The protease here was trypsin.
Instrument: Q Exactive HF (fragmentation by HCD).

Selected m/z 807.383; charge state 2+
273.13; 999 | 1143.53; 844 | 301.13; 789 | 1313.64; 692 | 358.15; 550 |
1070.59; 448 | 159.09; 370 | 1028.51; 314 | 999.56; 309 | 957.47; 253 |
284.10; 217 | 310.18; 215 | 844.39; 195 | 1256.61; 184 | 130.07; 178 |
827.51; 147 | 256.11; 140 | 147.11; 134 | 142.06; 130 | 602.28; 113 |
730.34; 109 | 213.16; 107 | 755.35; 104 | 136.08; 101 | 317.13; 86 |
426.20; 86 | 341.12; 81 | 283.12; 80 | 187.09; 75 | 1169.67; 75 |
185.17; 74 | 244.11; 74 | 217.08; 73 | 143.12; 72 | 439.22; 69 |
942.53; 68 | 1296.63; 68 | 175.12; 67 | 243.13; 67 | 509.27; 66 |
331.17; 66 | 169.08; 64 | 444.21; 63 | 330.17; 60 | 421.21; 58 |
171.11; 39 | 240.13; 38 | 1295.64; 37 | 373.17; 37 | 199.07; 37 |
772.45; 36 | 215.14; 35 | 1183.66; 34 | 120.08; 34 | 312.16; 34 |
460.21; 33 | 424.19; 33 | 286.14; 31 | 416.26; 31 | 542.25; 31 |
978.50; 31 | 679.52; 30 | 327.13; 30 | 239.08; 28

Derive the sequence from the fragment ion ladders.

Precursor neutral mass is 1612.751 Da (m/z 807.383, charge state 2+).

Take water plus a proton (19.018) as the start and read the y series from the C-terminus:
y1 147.11: +128.09 = K
y2 310.18: +163.07 = Y
y3 439.22: +129.04 = E
y4 602.28: +163.06 = Y
y5 730.34: +128.06 = Q
y6 844.39: +114.05 = N
y7 957.47: +113.08 = L/I
y8 1028.51: +71.04 = A
y9 1143.53: +115.02 = maybe D
y10 1256.61: +113.08 = L/I
y11 1313.64: +57.03 = G
The gap from the last y ion to the whole peptide (MH+) is 300.12, which corresponds to a gap that fits H + Y, or N + W (order open)

b series, reading in from the N-terminus, initial value a proton (1.007):
b2 301.13: +300.12 = a gap that fits H + Y, or N + W (order open)
b3 358.15: +57.02 = G

These steps get as far as [gap 300.12]GL[gap 115.02]ALNQYEYK, leaving the gaps open. Any L could be I.

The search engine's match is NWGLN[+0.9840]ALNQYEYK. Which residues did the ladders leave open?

300.12 = NW (calculated 300.122)
115.02 = N[+0.9840] (calculated 115.027)
The peptide's calculated mass is 1612.752 Da.

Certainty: 99%
Fragment assignments: imm Y 136.08; int(GL-CO) 143.12; y1 147.11; imm W 159.09; int(GL) 171.11; int(WG) 244.11; a2 273.13; b2-H2O 283.12; b2-NH3 284.10; int(GLN[+0.9840]) 286.14; b2 301.13; y2 310.18; b3-NH3 341.12; b3 358.15; y3-H2O 421.21; y3 439.22; y4 602.28; y5 730.34; y6 844.39; y7 957.47; y8 1028.51; y9 1143.53; y10 1256.61; y11-H2O 1295.64; y11 1313.64